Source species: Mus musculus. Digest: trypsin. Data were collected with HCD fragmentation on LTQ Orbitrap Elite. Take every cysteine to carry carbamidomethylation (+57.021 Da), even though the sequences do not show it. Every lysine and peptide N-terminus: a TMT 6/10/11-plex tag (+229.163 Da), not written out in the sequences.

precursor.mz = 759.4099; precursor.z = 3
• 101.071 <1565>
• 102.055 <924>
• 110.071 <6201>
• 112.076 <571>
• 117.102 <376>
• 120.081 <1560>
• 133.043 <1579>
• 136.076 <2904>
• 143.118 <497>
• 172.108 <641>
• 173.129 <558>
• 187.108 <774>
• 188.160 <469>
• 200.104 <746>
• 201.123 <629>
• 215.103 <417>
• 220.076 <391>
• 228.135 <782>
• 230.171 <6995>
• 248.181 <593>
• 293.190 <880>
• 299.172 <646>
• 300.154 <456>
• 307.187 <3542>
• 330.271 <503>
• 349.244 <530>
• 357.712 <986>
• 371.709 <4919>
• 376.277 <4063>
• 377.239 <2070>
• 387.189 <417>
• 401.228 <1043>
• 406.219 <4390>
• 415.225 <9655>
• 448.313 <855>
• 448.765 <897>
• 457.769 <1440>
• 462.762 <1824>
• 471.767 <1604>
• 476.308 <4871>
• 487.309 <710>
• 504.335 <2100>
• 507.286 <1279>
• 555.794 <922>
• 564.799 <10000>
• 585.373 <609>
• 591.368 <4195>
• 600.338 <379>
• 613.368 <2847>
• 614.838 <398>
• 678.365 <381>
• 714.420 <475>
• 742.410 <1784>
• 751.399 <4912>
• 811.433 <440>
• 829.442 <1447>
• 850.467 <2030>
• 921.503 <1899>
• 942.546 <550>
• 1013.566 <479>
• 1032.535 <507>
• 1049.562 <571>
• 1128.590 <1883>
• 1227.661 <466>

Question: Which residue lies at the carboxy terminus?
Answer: K, that is, lysine.

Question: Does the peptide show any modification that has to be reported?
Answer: No.

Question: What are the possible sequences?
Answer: FVHESLADVQAVCSQK
Reliability: 99%
Close rivals: n/a

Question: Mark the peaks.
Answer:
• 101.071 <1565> Q immonium
• 102.055 <924> E immonium
• 110.071 <6201> H immonium
• 112.076 <571> ?
• 117.102 <376> ?
• 120.081 <1560> F immonium
• 133.043 <1579> C(cam) immonium
• 136.076 <2904> ?
• 143.118 <497> ?
• 172.108 <641> internal QA-CO
• 173.129 <558> internal SL-CO
• 187.108 <774> internal DV-CO
• 188.160 <469> ?
• 200.104 <746> internal QA
• 201.123 <629> internal SL
• 215.103 <417> internal DV
• 220.076 <391> ?
• 228.135 <782> internal VQ
• 230.171 <6995> cleaved tag
• 248.181 <593> ?
• 293.190 <880> ?
• 299.172 <646> internal VQA
• 300.154 <456> internal LAD
• 307.187 <3542> b3++
• 330.271 <503> ?
• 349.244 <530> a1
• 357.712 <986> ?
• 371.709 <4919> b4++
• 376.277 <4063> y1
• 377.239 <2070> b1
• 387.189 <417> internal SLAD
• 401.228 <1043> ?
• 406.219 <4390> b5-H2O++
• 415.225 <9655> b5++
• 448.313 <855> a2
• 448.765 <897> ?
• 457.769 <1440> ?
• 462.762 <1824> b6-H2O++
• 471.767 <1604> b6++
• 476.308 <4871> b2
• 487.309 <710> y2-NH3
• 504.335 <2100> y2
• 507.286 <1279> b7++
• 555.794 <922> b8-H2O++
• 564.799 <10000> b8++
• 585.373 <609> a3
• 591.368 <4195> y3
• 600.338 <379> ?
• 613.368 <2847> b3
• 614.838 <398> ?
• 678.365 <381> b10++
• 714.420 <475> a4
• 742.410 <1784> b4
• 751.399 <4912> y4
• 811.433 <440> b5-H2O
• 829.442 <1447> b5
• 850.467 <2030> y5
• 921.503 <1899> y6
• 942.546 <550> ?
• 1013.566 <479> b7
• 1032.535 <507> y7-NH3
• 1049.562 <571> y7
• 1128.590 <1883> b8
• 1227.661 <466> b9

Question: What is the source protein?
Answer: Ribonuclease pancreatic (RNASE1, P61823, Bos taurus), residues 72 to 87.

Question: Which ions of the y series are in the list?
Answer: y1, y2, y3, y4, y5, y6 and y7.

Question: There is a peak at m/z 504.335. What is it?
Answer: The ion y2 gives the peak at m/z 504.335; it corresponds to the last 2 residues (QK), charge 1+.

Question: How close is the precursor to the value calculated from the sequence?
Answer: Compared with the calculated m/z (759.4085), the error amounts to +1.9 ppm.